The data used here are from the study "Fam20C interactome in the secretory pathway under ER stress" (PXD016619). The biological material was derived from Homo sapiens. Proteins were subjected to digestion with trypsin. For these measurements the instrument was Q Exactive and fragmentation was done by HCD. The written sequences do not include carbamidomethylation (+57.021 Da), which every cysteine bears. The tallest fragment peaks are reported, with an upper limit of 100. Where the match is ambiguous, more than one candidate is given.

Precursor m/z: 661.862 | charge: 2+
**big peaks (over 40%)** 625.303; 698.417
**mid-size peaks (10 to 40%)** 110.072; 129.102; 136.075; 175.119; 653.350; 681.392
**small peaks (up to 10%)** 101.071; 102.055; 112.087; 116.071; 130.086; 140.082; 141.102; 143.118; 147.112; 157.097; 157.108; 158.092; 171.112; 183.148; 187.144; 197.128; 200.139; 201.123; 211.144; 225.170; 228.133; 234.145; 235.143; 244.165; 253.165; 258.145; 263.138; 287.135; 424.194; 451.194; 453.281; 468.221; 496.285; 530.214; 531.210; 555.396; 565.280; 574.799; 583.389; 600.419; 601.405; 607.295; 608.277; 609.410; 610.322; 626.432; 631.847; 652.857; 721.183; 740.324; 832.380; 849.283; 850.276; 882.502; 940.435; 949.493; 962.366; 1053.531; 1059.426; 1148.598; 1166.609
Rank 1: RLLSLDPSHER (0.99)
Protein: Prolyl 4-hydroxylase subunit alpha-2 (P4HA2, O15460) | Taxon: Homo sapiens | Measured neutral mass: 1321.709 Da
Ions assigned:
625.303: y5
698.417: b6
175.119: y1
653.350: p-NH3++
110.072: imm. H
681.392: b6-NH3
608.277: y5-NH3
157.108: y1-H2O
112.087: imm. R-NH3
607.295: y5-H2O
1166.609: y10
424.194: y3-NH3
1148.598: b10
583.389: b5
882.502: b8
253.165: b2-NH3
1053.531: y9
940.435: y8
652.857: p-H2O++
451.194: internal PSHE
574.799: b10++
453.281: b4-NH3
102.055: imm. E
555.396: a5
201.123: internal LS
740.324: y6
158.092: y1-NH3
287.135: y2-NH3